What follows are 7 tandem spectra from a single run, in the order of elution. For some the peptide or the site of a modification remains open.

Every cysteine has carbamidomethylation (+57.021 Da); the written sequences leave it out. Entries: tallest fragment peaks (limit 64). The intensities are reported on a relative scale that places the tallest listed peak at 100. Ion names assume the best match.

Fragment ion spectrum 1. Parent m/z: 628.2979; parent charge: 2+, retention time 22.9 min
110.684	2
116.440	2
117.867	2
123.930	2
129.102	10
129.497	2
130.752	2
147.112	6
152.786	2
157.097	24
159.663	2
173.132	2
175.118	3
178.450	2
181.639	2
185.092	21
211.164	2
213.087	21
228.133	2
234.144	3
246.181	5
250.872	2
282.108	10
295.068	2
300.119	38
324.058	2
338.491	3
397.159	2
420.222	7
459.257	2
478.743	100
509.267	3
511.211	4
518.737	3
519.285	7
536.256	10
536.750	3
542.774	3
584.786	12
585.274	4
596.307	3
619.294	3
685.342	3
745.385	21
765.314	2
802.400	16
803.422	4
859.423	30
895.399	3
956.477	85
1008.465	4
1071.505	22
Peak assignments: a_2 at 157.10, y_1 at 175.12, b_2 at 185.09, int PD at 213.09, b_3-H2O at 282.11, b_3 at 300.12, y_4 at 420.22, y_10^2 at 478.74, b_6 at 511.21, y_5 at 519.29, y_11^2 at 536.26, y_12^2 at 584.79, precursor-H2O^2 at 619.29, y_7 at 745.39, y_8 at 802.40, y_9 at 859.42, y_10 at 956.48, y_11 at 1071.51
Candidate peptides:
- SPDPGGPEVTGSR (99%)
Modifications: none | Chemical formula: C51H82N16O21 | Explained intensity: 81% | Species: Homo sapiens

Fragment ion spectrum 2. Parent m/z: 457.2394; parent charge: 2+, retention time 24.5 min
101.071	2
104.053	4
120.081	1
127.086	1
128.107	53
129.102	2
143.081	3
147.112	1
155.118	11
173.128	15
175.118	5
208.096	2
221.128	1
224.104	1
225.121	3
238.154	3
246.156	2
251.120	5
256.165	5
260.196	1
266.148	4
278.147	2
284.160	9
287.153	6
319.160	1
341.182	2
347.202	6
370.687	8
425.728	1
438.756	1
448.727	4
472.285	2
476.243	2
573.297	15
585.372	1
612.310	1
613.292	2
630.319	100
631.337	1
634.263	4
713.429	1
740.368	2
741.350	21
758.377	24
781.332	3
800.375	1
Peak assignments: Q immonium at 101.07, a_1 at 128.11, y_1 at 175.12, y_2 at 246.16, a_2 at 256.17, b_2-H2O at 266.15, y_5-H2O^2 at 278.15, b_2 at 284.16, y_5^2 at 287.15, b_3 at 341.18, y_3 at 347.20, y_7-H2O^2 at 370.69, precursor-NH3^2 at 448.73, y_4 at 476.24, y_5 at 573.30, y_6-H2O at 612.31, y_6-NH3 at 613.29, y_6 at 630.32, y_7-H2O at 740.37, y_7-NH3 at 741.35, y_7 at 758.38
Candidate peptides:
- (+42.01)-LQGPETAR (99%)
Modifications: acetylation on the N-terminus | Chemical formula: C38H64N12O14 | Explained intensity: 80% | Species: Homo sapiens

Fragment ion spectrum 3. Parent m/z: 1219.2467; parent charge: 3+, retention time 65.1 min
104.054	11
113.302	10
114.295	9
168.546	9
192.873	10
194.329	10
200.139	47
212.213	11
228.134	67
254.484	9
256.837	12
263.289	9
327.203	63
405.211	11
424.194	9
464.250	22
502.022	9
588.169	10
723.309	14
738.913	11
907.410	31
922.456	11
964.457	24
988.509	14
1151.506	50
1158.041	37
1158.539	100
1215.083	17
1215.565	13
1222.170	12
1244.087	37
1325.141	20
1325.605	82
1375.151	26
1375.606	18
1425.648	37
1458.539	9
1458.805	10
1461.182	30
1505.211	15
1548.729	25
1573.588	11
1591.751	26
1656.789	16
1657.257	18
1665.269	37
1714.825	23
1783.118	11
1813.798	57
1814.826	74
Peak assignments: a_2 at 200.14, b_2 at 228.13, b_3 at 327.20, y_4 at 464.25, y_17^2 at 907.41, b_10-H2O at 988.51, y_11 at 1151.51, y_21^2 at 1158.54, y_22^2 at 1215.57, y_23^2 at 1244.09, y_24^2 at 1325.61, y_25^2 at 1375.15, y_26^2 at 1425.65, y_27^2 at 1461.18, b_15-H2O at 1548.73, y_30^2 at 1591.75, y_31^2 at 1665.27, y_32^2 at 1714.83, y_17 at 1813.80
Candidate peptides:
- NLVFSSSATVYGNPQ(+0.98)YLPLDEAHPTGGCTNPYGK (45%)
- NLVFSSSATVYGN(+0.98)PQYLPLDEAHPTGGCTNPYGK (40%)
Positional isomers that this scan does not fully resolve.
Species: Homo sapiens

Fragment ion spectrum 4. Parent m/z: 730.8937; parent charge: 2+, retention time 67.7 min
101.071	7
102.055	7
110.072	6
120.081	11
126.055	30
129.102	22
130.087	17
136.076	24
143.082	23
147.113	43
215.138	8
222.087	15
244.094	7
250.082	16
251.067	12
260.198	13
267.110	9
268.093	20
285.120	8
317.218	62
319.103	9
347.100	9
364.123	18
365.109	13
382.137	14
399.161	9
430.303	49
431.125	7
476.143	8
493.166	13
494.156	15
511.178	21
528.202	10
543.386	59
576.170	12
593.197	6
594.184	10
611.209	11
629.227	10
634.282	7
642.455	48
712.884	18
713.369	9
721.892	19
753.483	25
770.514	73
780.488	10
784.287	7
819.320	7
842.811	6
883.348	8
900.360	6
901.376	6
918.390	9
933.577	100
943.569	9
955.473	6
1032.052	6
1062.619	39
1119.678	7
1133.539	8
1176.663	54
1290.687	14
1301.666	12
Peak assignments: Q immonium at 101.07, E immonium at 102.06, y_1-H2O at 129.10, y_1-NH3 at 130.09, Y immonium at 136.08, a_1 at 143.08, y_1 at 147.11, int NE at 244.09, y_2 at 260.20, b_2-H2O at 267.11, b_2-NH3 at 268.09, b_2 at 285.12, y_3 at 317.22, b_3-NH3 at 382.14, b_3 at 399.16, y_4 at 430.30, b_4-NH3 at 511.18, b_4 at 528.20, y_5 at 543.39, y_6 at 642.46, precursor-H2O^2 at 721.89, y_7-NH3 at 753.48, y_7 at 770.51, b_6 at 819.32, b_7-NH3 at 901.38, b_7 at 918.39, y_8 at 933.58, y_9 at 1062.62, y_10 at 1176.66
Candidate peptides:
- (+42.01)-QNNEYQVLLGIK (99%)
Modifications: acetylation on the N-terminus | Chemical formula: C65H105N17O21 | Explained intensity: 68% | Species: Homo sapiens

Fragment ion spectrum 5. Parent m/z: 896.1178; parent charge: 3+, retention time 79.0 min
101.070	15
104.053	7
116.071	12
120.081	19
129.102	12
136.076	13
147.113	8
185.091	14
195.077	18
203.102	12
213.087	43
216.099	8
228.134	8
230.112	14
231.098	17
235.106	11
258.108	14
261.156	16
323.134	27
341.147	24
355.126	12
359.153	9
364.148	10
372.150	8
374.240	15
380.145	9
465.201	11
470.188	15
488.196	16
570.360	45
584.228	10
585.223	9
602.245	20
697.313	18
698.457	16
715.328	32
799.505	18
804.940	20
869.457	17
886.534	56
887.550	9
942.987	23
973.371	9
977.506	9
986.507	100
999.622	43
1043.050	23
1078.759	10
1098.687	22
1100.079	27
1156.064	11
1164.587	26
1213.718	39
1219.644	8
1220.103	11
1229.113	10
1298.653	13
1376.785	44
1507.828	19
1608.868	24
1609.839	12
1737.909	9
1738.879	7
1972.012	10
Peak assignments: Q immonium at 101.07, M immonium at 104.05, a_1 at 116.07, F immonium at 120.08, y_1-H2O at 129.10, Y immonium at 136.08, y_1 at 147.11, a_2 at 203.10, b_2-H2O at 213.09, int SQ at 216.10, int NI at 228.13, int QE-CO at 230.11, b_2 at 231.10, int SF at 235.11, int QE at 258.11, y_2 at 261.16, b_3-H2O at 341.15, b_3 at 359.15, int SFE at 364.15, int QEN at 372.15, y_3 at 374.24, int SFET at 465.20, b_4-H2O at 470.19, b_4 at 488.20, y_5 at 570.36, b_5-H2O at 584.23, b_5-NH3 at 585.22, b_5 at 602.25, b_6-H2O at 697.31, y_6 at 698.46, b_6 at 715.33, y_7 at 799.51, y_14^2 at 804.94, y_15^2 at 869.46, y_8 at 886.53, y_16^2 at 942.99, y_17-H2O^2 at 977.51, y_17^2 at 986.51, y_9 at 999.62, y_18^2 at 1043.05, y_10 at 1098.69, y_19^2 at 1100.08, y_20^2 at 1164.59, y_11 at 1213.72, y_21-NH3^2 at 1220.10, y_12 at 1376.79, y_13 at 1507.83, y_14 at 1608.87, y_15 at 1737.91, y_17 at 1972.01
Candidate peptides:
- (+42.01)-TSQENISFETMYDVLSTKPVLNK (99%)
Modifications: acetylation on the N-terminus | Chemical formula: C118H188N28O41S | Explained intensity: 86% | Species: Homo sapiens

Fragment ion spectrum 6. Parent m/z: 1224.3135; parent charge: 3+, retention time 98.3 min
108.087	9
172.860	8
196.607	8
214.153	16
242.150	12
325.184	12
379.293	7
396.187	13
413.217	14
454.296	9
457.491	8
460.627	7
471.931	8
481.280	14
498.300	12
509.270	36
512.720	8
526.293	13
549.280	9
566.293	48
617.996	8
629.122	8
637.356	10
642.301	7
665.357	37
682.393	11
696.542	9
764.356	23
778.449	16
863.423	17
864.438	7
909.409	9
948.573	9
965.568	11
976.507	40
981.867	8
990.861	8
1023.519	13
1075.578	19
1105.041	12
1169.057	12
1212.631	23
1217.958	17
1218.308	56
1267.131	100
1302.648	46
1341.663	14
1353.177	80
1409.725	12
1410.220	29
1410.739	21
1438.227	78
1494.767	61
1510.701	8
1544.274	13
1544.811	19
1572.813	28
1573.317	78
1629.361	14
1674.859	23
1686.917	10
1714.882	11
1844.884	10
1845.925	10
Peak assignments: a_2 at 214.15, b_2 at 242.15, int PVQ at 325.18, b_4-NH3 at 396.19, b_4 at 413.22, a_5 at 498.30, b_5-NH3 at 509.27, b_5 at 526.29, b_6-NH3 at 566.29, b_7-NH3 at 665.36, b_7 at 682.39, y_6 at 764.36, b_8-NH3 at 778.45, y_7 at 863.42, b_10 at 965.57, y_8 at 976.51, y_19^2 at 1023.52, y_9 at 1075.58, y_20^2 at 1105.04, y_21^2 at 1169.06, y_10 at 1212.63, precursor-H2O^3 at 1217.96, precursor-NH3^3 at 1218.31, y_23^2 at 1267.13, y_24^2 at 1302.65, y_11 at 1341.66, y_25^2 at 1353.18, y_26^2 at 1409.73, y_26^2 iso1 at 1410.22, y_27^2 at 1438.23, y_28^2 at 1494.77, y_30^2 at 1572.81, y_30^2 iso1 at 1573.32, y_31^2 at 1629.36, y_14 at 1674.86, y_33^2 at 1714.88
Candidate peptides:
- QLGNLGVLGITAPVQYGGSGLGYLEHVLVMEEISR as its M+1 isotope (90%)
Modifications: none | Chemical formula: C164H265N43O50S | Explained intensity: 80% | Species: Homo sapiens

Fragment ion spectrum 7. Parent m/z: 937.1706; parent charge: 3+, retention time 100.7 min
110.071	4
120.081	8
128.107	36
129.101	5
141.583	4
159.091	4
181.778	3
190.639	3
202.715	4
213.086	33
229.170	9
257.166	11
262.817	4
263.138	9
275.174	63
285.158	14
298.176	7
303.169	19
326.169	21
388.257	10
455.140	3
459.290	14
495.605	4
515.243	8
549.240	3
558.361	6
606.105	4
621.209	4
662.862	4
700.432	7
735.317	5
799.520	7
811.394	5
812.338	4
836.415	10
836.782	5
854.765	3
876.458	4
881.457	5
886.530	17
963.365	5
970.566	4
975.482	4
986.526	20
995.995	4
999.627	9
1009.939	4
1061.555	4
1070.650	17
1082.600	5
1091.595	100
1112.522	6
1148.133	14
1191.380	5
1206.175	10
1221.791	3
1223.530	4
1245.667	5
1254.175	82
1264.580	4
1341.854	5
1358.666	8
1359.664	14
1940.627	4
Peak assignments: H immonium at 110.07, F immonium at 120.08, a_1 at 128.11, y_1-H2O at 129.10, int PD at 213.09, y_3 at 275.17, b_2-H2O at 285.16, b_2 at 303.17, int PDI at 326.17, y_4 at 388.26, y_5 at 459.29, b_4 at 515.24, y_6 at 558.36, y_8 at 700.43, y_10 at 886.53, y_21^2 at 986.53, y_11 at 999.63, y_12 at 1070.65, y_23-H2O^2 at 1082.60, y_23^2 at 1091.60, y_24^2 at 1148.13, y_26-NH3^2 at 1245.67, y_26^2 at 1254.18
Candidate peptides:
- (+42.01)-LFPDIPIGYSGHETGIAISVAAVALGAK (90%)
Modifications: acetylation on the N-terminus | Chemical formula: C130H205N31O38 | Explained intensity: 70% | Species: Homo sapiens

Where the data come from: Sample species: Homo sapiens. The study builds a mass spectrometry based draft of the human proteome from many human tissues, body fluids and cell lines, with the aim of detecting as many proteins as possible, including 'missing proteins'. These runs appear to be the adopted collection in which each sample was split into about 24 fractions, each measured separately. Protein cleavage by trypsin. Fragmentation by HCD.